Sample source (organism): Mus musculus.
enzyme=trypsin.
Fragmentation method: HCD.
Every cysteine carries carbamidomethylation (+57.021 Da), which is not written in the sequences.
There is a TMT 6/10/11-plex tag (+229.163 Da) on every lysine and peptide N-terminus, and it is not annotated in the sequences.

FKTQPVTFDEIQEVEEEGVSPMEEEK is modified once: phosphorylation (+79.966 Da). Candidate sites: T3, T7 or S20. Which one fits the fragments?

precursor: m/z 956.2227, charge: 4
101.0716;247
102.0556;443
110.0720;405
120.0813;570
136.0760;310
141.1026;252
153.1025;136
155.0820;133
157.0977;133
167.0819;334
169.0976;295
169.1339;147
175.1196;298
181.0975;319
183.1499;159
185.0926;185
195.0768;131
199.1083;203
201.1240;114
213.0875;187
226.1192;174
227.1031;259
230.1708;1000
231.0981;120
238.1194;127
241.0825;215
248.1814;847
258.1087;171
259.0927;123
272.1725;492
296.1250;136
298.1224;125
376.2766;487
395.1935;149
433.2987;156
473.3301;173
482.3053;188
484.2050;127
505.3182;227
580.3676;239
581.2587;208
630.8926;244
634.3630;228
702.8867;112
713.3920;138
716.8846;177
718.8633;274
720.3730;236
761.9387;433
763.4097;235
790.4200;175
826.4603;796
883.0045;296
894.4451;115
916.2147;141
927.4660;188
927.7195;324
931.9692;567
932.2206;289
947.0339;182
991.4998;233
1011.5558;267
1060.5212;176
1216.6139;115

site: S20 | peptide: FKTQPVTFDEIQEVEEEGVS[Phospho]PMEEEK. The modification must be on S20, not on T7, to fit b9(2+) at 761.9387, b10(2+) at 826.4603 and b11(2+) at 883.0045. Modification at S20 explains b9(2+) at 761.9387, b10(2+) at 826.4603 and b11(2+) at 883.0045; modification at T3 does not.

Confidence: firm
What each peak is: immonium Q (101.07); immonium E (102.06); immonium F (120.08); whole tag (230.17); y1 (376.28); b4(2+) (482.31); y2 (505.32); b6(2+) (580.37); b7(2+) (630.89); y3 (634.36); b9(2+) (761.94); y4 (763.41); b10(2+) (826.46); b11(2+) (883.00); y5 (894.45); b12(2+) (947.03); y6 (991.50); b13(2+) (1011.56); y7-H3PO4 (1060.52); y9-H3PO4 (1216.61)